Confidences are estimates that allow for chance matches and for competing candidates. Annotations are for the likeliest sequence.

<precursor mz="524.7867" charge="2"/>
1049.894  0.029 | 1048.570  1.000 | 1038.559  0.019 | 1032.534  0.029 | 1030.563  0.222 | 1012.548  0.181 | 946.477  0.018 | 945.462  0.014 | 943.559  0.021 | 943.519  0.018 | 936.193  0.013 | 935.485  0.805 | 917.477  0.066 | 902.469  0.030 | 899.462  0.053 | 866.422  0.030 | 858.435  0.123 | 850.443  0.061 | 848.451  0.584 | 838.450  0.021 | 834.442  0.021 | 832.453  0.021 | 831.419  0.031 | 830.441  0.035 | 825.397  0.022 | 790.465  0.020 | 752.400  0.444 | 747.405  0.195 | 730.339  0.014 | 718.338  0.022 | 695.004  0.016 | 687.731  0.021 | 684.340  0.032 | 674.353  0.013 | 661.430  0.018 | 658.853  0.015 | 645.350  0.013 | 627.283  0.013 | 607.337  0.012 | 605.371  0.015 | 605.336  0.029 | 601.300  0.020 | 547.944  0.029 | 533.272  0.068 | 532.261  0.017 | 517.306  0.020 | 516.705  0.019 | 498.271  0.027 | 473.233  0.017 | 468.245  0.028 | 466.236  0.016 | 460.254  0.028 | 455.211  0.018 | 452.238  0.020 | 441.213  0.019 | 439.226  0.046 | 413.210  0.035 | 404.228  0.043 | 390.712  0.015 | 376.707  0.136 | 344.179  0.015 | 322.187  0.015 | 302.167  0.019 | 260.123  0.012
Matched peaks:
ion	m/z
p+	1048.57
y7+	935.49
y6+	848.45
y5+	747.41
y4+	533.27
y7-H2O+	917.48
y3+	404.23
y6-H2O+	830.44
b6+	831.42
b7+	902.47
y7++	468.25
internal K(+86.04)EWA	601.30
b3+	302.17
internal STK(+86.04)E	532.26
b5+	645.35
Interpretation: ISTK(+86.04)EWAK (0.90)
Chemical formula: C48H77N11O15
Monoisotopic mass: 1047.5601 Da
Intensity explained: 59%
Backbone bonds with an ion: 7 of 7
From protein: SUMO-activating enzyme subunit 2 (Uba2, Q9Z1F9)
Residues: 238-245

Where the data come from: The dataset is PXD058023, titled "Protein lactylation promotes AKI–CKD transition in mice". The specimen is from Mus musculus. The sample: material: kidney. Cleavage enzyme: trypsin. The experiment used timsTOF Pro as its mass spectrometer. Note that fragments of known charge are reported as if singly charged.